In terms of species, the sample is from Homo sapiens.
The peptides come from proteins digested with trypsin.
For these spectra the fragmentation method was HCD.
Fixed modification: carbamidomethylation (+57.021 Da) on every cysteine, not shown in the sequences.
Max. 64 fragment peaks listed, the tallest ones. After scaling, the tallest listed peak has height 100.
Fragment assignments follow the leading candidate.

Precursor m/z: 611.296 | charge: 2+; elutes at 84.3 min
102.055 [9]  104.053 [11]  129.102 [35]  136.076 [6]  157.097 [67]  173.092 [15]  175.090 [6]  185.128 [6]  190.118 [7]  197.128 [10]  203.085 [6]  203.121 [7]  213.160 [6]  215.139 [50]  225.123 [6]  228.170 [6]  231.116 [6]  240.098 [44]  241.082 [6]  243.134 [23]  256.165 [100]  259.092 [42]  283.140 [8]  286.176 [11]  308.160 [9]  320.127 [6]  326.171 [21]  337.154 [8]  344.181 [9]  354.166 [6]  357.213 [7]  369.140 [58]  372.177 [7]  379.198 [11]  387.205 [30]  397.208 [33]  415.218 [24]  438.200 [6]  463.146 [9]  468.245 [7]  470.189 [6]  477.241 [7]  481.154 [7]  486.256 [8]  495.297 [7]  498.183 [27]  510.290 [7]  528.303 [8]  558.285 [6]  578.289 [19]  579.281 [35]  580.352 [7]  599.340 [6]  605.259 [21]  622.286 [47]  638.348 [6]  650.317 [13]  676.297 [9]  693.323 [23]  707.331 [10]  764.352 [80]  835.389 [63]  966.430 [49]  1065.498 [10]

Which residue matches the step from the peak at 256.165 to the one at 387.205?
Between the peaks lies a gap of 131.040, matching methionine (M), for which the residue mass is 131.040.

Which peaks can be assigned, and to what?
102.06 is imm. E; 104.05 is imm. M; 129.10 is a1; 157.10 is b1; 175.09 is int. MA-CO; 203.09 is int. MA; 203.12 is int. VM-CO; 228.17 is a2; 231.12 is int. VM; 256.17 is b2; 354.17 is y6++; 387.21 is b3; 477.24 is y4; 578.29 is y5; 707.33 is y6; 764.35 is y7; 835.39 is y8; 966.43 is y9; 1065.50 is y10

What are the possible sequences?
[+43.0058]-LVMAGETTNSR
Probability: 99%
Other candidates: none found

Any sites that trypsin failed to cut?
No site was missed.